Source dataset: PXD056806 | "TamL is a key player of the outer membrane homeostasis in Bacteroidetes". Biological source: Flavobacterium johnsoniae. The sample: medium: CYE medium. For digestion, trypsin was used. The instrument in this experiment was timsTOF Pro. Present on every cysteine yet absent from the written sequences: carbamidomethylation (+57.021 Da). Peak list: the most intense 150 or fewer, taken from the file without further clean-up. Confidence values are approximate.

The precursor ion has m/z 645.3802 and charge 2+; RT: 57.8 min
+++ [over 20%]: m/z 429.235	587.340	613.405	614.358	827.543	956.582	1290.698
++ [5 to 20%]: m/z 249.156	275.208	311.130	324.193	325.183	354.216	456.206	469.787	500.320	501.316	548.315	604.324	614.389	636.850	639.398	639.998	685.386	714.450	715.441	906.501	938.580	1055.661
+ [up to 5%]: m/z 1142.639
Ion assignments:
y5 613.405
y8 956.582
internal SVEL 429.235
y7 827.543
internal PQK 354.216
y6 714.450
y8-H2O^2 469.787
y4 500.320
y2 275.208
y8-H2O 938.580
y9 1055.661
Matches: {"FSVELTLPQKK": "firm"}
Mods: none
Precursor mass error: +5.2 ppm
Matched intensity: 33%
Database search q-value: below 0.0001
Protein: Uncharacterized protein (SAMN05444388_11676, A0A1M5VAH5)
Residues: 214-224
Protein's organism: Flavobacterium johnsoniae